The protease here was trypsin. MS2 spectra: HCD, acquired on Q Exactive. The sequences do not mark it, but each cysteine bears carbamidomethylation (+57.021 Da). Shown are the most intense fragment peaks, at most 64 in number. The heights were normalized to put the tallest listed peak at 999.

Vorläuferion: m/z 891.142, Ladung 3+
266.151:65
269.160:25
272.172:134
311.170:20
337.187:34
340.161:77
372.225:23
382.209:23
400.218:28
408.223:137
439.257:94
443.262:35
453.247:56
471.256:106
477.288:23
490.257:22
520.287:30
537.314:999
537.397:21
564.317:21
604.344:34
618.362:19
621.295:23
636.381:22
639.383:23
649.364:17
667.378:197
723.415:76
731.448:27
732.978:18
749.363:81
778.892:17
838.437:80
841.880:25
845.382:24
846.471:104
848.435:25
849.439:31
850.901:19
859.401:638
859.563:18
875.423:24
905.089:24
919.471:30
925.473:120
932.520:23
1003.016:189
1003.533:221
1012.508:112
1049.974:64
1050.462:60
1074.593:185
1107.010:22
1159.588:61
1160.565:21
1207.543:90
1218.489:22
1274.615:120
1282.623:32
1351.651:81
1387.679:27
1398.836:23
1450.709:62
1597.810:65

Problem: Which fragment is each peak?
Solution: y2 (272.172) | y5 (537.314) | y5++ (269.160) | y6 (636.381) | y7 (723.415) | y8 (838.437) | y9 (925.473) | y10 (1012.508) | y13 (1387.679) | y15 (1597.810) | y20++ (1003.016) | b5 (400.218) | b6 (471.256) | b8 (667.378) | b11 (932.520) | b13 (1074.593) | y5-NH3 (520.287) | b4-H2O (311.170) | b5-H2O (382.209) | b6-H2O (453.247) | b8-H2O (649.364) | a5 (372.225) | a6 (443.262) | a8 (639.383) | int(PPA) (266.151) | int(PPAA) (337.187) | int(PPAAA) (408.223) | int(PLLD) (439.257)

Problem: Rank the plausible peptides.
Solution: AGLSAAPVPPAAAPLLDFSSDSVPPAPR
Chance of being right: 0.99

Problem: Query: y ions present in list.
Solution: y2, y5, y6, y7, y8, y9, y10, y13, y15 and y20.

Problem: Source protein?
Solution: Reticulon-4 (Rtn4, Q99P72), residues 62 to 89.

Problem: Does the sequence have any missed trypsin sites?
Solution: Zero missed sites.

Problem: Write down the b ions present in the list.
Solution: b5, b6, b8, b11 and b13.